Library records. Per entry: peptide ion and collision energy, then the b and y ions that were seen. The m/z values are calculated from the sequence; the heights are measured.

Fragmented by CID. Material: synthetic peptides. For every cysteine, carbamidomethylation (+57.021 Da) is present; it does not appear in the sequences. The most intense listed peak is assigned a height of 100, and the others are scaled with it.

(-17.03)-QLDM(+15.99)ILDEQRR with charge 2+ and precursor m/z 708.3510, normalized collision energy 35
Masse 340.150 Int. 3 <b3>
Masse 352.178 Int. 1 <y5 2+>
Masse 408.720 Int. 3 <y6 2+>
Masse 459.279 Int. 14 <y3>
Masse 465.262 Int. 5 <y7 2+>
Masse 487.186 Int. 33 <b4>
Masse 538.779 Int. 100 <y8 2+>
Masse 588.321 Int. 60 <y4>
Masse 596.293 Int. 4 <y9 2+>
Masse 600.270 Int. 20 <b5>
Masse 621.295 Int. 1 <b10 2+>
Masse 713.354 Int. 6 <b6>
Masse 816.432 Int. 2 <y6>
Masse 828.381 Int. 4 <b7>
Masse 1241.583 Int. 7 <b10>

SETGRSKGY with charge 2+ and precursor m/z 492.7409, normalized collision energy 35
Masse 182.081 Int. 21 <y1>
Masse 217.082 Int. 26 <b2>
Masse 239.103 Int. 15 <y2>
Masse 266.130 Int. 2 <b5 2+>
Masse 305.669 Int. 2 <y5 2+>
Masse 318.130 Int. 5 <b3>
Masse 334.180 Int. 1 <y6 2+>
Masse 367.198 Int. 4 <y3>
Masse 373.693 Int. 3 <b7 2+>
Masse 375.151 Int. 12 <b4>
Masse 384.704 Int. 100 <y7 2+>
Masse 402.204 Int. 65 <b8 2+>
Masse 449.225 Int. 9 <y8 2+>
Masse 454.230 Int. 5 <y4>
Masse 531.252 Int. 8 <b5>
Masse 610.331 Int. 3 <y5>
Masse 618.284 Int. 3 <b6>
Masse 667.352 Int. 19 <y6>
Masse 746.379 Int. 30 <b7>
Masse 768.400 Int. 52 <y7>
Masse 803.401 Int. 8 <b8>

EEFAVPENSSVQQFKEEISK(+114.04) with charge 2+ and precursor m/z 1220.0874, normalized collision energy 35
Masse 348.188 Int. 4 <y2>
Masse 406.161 Int. 2 <b3>
Masse 461.272 Int. 4 <y3>
Masse 477.198 Int. 4 <b4>
Masse 576.266 Int. 6 <b5>
Masse 590.314 Int. 2 <y4>
Masse 719.357 Int. 3 <y5>
Masse 802.362 Int. 1 <b7>
Masse 847.452 Int. 11 <y6>
Masse 925.434 Int. 3 <b16 2+>
Masse 932.458 Int. 97 <y15 2+>
Masse 981.992 Int. 14 <y16 2+>
Masse 994.520 Int. 10 <y7>
Masse 1017.511 Int. 8 <y17 2+>
Masse 1091.045 Int. 10 <y18 2+>
Masse 1122.579 Int. 5 <y8>
Masse 1155.566 Int. 3 <y19 2+>
Masse 1189.537 Int. 2 <b11>
Masse 1250.638 Int. 7 <y9>
Masse 1317.596 Int. 2 <b12>
Masse 1349.706 Int. 4 <y10>
Masse 1436.738 Int. 6 <y11>
Masse 1445.654 Int. 2 <b13>
Masse 1523.770 Int. 7 <y12>
Masse 1592.723 Int. 3 <b14>
Masse 1637.813 Int. 5 <y13>
Masse 1720.818 Int. 2 <b15>
Masse 1766.856 Int. 1 <y14>
Masse 1849.860 Int. 2 <b16>
Masse 1863.908 Int. 100 <y15>
Masse 1962.977 Int. 2 <y16>
Masse 1978.903 Int. 4 <b17>

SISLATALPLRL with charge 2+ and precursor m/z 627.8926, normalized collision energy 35
Masse 201.123 Int. 2 <b2>
Masse 288.155 Int. 4 <b3>
Masse 401.239 Int. 3 <b4>
Masse 472.277 Int. 7 <b5>
Masse 498.340 Int. 100 <y4>
Masse 527.835 Int. 5 <y10 2+>
Masse 562.345 Int. 25 <b11 2+>
Masse 573.324 Int. 5 <b6>
Masse 584.377 Int. 2 <y11 2+>
Masse 611.424 Int. 47 <y5>
Masse 644.361 Int. 8 <b7>
Masse 682.461 Int. 18 <y6>
Masse 757.445 Int. 29 <b8>
Masse 783.509 Int. 26 <y7>
Masse 854.498 Int. 13 <b9>
Masse 967.582 Int. 4 <b10>
Masse 1054.662 Int. 7 <y10>

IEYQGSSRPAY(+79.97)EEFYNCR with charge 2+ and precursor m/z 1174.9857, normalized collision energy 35
Masse 449.193 Int. 8 <y3>
Masse 612.256 Int. 12 <y4>
Masse 714.768 Int. 2 <y10 2+>
Masse 759.324 Int. 37 <y5>
Masse 792.819 Int. 4 <y11 2+>
Masse 836.335 Int. 9 <y12 2+>
Masse 879.851 Int. 8 <y13 2+>
Masse 888.367 Int. 21 <y6>
Masse 908.361 Int. 20 <y14 2+>
Masse 921.442 Int. 54 <b8>
Masse 1017.409 Int. 12 <y7>
Masse 1018.495 Int. 20 <b9>
Masse 1053.922 Int. 99 <y16 2+>
Masse 1087.930 Int. 3 <b17 2+>
Masse 1089.532 Int. 8 <b10>
Masse 1118.444 Int. 100 <y17 2+>
Masse 1260.439 Int. 4 <y8>
Masse 1331.476 Int. 7 <y9>
Masse 1332.562 Int. 14 <b11>
Masse 1428.529 Int. 56 <y10>
Masse 1461.605 Int. 17 <b12>
Masse 1584.630 Int. 4 <y11>
Masse 1590.647 Int. 15 <b13>
Masse 1671.662 Int. 2 <y12>
Masse 1737.716 Int. 7 <b14>
Masse 1900.779 Int. 6 <b15>